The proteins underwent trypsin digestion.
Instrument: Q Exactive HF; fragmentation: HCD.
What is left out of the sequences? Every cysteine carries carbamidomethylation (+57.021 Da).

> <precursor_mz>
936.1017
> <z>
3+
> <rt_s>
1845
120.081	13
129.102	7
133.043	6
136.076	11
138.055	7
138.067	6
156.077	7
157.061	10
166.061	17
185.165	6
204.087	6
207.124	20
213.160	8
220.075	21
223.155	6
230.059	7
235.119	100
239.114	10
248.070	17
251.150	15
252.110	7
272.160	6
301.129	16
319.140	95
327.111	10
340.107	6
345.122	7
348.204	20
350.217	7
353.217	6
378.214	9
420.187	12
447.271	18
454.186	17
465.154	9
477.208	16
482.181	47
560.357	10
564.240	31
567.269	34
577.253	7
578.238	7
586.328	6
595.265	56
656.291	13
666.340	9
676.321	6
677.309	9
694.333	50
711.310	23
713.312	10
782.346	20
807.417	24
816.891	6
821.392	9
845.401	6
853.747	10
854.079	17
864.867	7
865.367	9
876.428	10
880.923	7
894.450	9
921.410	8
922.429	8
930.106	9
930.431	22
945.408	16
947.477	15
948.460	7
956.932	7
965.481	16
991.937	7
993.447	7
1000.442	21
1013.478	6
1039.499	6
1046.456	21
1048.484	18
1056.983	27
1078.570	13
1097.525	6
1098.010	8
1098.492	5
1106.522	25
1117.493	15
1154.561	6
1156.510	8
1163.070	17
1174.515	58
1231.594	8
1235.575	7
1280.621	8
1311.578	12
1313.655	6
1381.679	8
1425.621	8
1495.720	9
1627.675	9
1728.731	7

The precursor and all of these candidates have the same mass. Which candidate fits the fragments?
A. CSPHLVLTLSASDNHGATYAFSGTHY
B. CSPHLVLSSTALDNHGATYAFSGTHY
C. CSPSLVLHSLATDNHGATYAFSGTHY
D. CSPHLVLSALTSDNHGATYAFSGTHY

The answer is D, CSPHLVLSALTSDNHGATYAFSGTHY. b and y ion matches: 32 for A, 33 for B, 25 for C and 38 for D.

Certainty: 99%
Identified fragments: 120.081 immonium F, 133.043 a1, 136.076 immonium Y, 185.165 int(LV-CO), 207.124 int(PH-CO), 213.160 int(LV), 220.075 a2, 223.155 int(HL-CO), 230.059 b2-H2O, 235.119 int(PH), 239.114 int(TH), 248.070 b2, 251.150 int(HL), 252.110 int(NH), 272.160 int(LSA), 301.129 y2-H2O, 319.140 y2, 327.111 b3-H2O, 345.122 b3, 348.204 int(PHL), 350.217 int(HLV), 420.187 y3, 447.271 int(PHLV), 454.186 a4, 477.208 y4, 482.181 b4, 560.357 int(PHLVL), 564.240 y5, 567.269 a5, 577.253 b5-H2O, 595.265 b5, 656.291 y12 2+, 666.340 a6, 676.321 b6-H2O, 694.333 b6, 711.310 y6, 713.312 y13 2+, 782.346 y7, 807.417 b7, 816.891 b15 2+, 821.392 y23 3+, 845.401 b16 2+, 853.747 y24 3+, 854.079 y24 3+ iso1, 864.867 y16 2+, 865.367 y16 2+ iso1, 880.923 b17 2+, 894.450 b8, 921.410 y17 2+, 930.106 precursor-H2O 3+, 930.431 precursor-NH3 3+, 945.408 y8, 947.477 b9-H2O, 956.932 y18 2+, 965.481 b9, 991.937 y19-NH3 2+, 1000.442 y19 2+, 1039.499 b20-H2O 2+, 1046.456 y9, 1056.983 y20 2+, 1078.570 b10, 1098.010 y21-NH3 2+, 1106.522 y21 2+, 1117.493 y10, 1156.510 y11-H2O, 1163.070 y22 2+, 1174.515 y11, 1231.594 y23 2+, 1235.575 b24-H2O 2+, 1311.578 y12, 1381.679 b13, 1425.621 y13, 1495.720 b14, 1627.675 y15, 1728.731 y16